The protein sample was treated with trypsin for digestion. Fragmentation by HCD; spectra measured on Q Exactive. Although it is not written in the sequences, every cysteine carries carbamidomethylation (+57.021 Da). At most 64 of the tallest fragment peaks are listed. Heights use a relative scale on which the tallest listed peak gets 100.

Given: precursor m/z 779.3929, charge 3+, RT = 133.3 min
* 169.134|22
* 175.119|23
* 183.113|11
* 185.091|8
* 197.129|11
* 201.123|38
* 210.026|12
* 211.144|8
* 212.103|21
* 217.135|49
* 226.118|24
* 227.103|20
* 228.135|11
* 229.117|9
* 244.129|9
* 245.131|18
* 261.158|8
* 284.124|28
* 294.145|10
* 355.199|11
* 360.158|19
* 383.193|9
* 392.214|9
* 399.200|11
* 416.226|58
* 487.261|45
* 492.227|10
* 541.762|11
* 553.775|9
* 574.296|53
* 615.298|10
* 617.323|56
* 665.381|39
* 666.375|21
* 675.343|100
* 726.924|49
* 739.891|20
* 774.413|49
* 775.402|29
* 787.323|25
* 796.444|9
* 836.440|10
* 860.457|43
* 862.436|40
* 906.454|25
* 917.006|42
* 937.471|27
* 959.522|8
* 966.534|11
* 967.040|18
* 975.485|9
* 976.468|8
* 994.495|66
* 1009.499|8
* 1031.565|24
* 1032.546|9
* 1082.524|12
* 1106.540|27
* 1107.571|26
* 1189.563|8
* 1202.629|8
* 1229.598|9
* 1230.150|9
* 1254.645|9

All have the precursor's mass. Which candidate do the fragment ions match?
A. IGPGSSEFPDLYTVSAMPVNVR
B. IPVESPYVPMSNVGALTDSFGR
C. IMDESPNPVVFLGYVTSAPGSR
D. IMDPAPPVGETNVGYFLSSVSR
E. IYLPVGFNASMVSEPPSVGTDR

C

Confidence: high, 99%
Identified fragments: y7 at 675.343; y10 at 994.495; y4 at 416.226; y6 at 574.296; a2 at 217.135; y8 at 774.413; y5 at 487.261; internal VT at 201.123; y9 at 937.471; y11 at 1107.571; b7 at 787.323; internal APG at 226.118; y1 at 175.119; internal PV-28 at 169.134; internal PN at 212.103; b3 at 360.158; b2 at 245.131; b10 at 1082.524; internal PV at 197.129; internal VT-18 at 183.113; y4-17 at 399.200; b11 at 1229.598; y12 at 1254.645; internal SP at 185.091; y10-18 at 976.468; internal FL at 261.158